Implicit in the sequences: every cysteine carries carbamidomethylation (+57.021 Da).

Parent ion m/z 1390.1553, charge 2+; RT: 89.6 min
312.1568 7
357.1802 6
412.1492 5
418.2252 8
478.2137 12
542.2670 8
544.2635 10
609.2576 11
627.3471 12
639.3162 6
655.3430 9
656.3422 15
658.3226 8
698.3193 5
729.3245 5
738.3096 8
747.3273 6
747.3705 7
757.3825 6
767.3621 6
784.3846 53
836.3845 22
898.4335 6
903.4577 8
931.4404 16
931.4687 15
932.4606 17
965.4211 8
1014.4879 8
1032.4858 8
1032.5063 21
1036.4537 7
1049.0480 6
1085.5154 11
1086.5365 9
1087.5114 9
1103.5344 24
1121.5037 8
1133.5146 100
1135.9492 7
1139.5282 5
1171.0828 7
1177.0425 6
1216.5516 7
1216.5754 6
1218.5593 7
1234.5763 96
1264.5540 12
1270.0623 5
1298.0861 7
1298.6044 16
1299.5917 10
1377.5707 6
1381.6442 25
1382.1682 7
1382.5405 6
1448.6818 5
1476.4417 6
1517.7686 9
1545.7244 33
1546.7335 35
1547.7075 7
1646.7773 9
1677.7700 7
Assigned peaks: b4 = 357.18, y4 = 478.21, b6 = 542.27, y5 = 609.26, a7 = 627.35, b7 = 655.34, b8-NH3 = 767.36, b8 = 784.38, y7 = 836.38, a9 = 903.46, b9 = 931.44, y8 = 965.42, b10-H2O = 1014.49, b10 = 1032.51, y9 = 1036.45, b11-H2O = 1085.52, b11 = 1103.53, y10 = 1133.51, b12-H2O = 1216.58, b12 = 1234.58, y11 = 1264.55, y24²⁺ = 1298.09, parent-NH3²⁺ = 1381.64, y13 = 1448.68, y14 = 1545.72, y14 13C = 1546.73, b16 = 1646.78
Top hit: LAGDANLEFTAMPALMPAEVQMDSEK
Certainty: near certain
Modified residues: none
Formula: C119H191N29O41S3
Calculated monoisotopic mass: 2778.2914 Da
Intensity explained: 66%
Cleavages seen: 17 of 25
Order not fixed by the main ion series: L1-A2, G3-D4, A5-N6, A14-L15, V20-Q21, D23-K26

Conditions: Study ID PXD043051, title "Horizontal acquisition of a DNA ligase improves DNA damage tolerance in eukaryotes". Organism: Adineta vaga. The sample: material: whole animal soluble protein extract. The protein sample was treated with trypsin for digestion. Spectra from timsTOF Pro.